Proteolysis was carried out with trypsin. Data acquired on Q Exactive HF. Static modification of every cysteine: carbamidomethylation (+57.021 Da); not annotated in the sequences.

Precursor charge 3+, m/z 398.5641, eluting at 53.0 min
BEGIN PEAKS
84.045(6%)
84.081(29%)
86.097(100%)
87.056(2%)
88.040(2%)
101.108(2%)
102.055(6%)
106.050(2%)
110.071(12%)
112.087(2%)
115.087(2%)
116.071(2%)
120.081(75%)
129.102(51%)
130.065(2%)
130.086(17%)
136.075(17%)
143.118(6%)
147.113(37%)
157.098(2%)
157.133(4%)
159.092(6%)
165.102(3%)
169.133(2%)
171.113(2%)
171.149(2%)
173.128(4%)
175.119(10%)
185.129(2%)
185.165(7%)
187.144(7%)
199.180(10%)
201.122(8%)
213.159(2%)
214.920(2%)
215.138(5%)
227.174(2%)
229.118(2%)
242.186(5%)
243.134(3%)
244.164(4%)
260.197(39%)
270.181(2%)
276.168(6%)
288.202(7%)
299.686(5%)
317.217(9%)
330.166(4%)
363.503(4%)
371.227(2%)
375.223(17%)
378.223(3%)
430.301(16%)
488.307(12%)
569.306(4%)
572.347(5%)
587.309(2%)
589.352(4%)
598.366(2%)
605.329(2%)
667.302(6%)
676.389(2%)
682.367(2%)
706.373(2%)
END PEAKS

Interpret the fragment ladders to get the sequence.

The precursor has m/z 398.5641 and charge 3+, which gives a neutral mass of 1192.670 Da.

y series (read from the C-terminus; start 19.018, water plus a proton):
y1 147.113: +128.095 = K
y2 260.197: +113.084 = L/I
y3 375.223: +115.026 = D
y4 488.307: +113.084 = L/I
y5 589.352: +101.045 = T
y6 676.389: +87.037 = S
Subtracting the last y ion from MH+: 517.29 = an unassigned stretch

From the N-terminus, the b series, with one proton (1.007) as its origin:
b2 276.168: +275.161 = maybe F + K; order not shown
b? 605.329: +329.161 = an unassigned stretch
b? 706.373: +101.044 = T

The complement of y 676.389 lies 242.13 from b 276.168: maybe E + L/I, or K + N; order not shown

From these steps alone: [gap 275.161][gap 242.13]STLDLK. Mass does not tell L from I, so L stands for either.

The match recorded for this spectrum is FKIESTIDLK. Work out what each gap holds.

FK weighs 275.163, for the gap of 275.161.
IE weighs 242.127, for the gap of 242.13.
Calculated mass 1192.670 Da; observed 1192.670 Da.

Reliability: 0.99
Fragment annotation: imm. E-H2O 84.05; imm. K-NH3 84.08; imm. L/I 86.10; imm. D 88.04; imm. K 101.11; imm. E 102.06; imm. F 120.08; y1-H2O 129.10; y1-NH3 130.09; y1 147.11; int. TI-CO 187.14; int. ID-CO 201.12; int. TI 215.14; int. ID 229.12; y2-H2O 242.19; int. IE 243.13; y2 260.20; b2 276.17; int. IES 330.17; int. KIE 371.23; y3 375.22; y4 488.31; y5 589.35; b5 605.33; y6 676.39; b6 706.37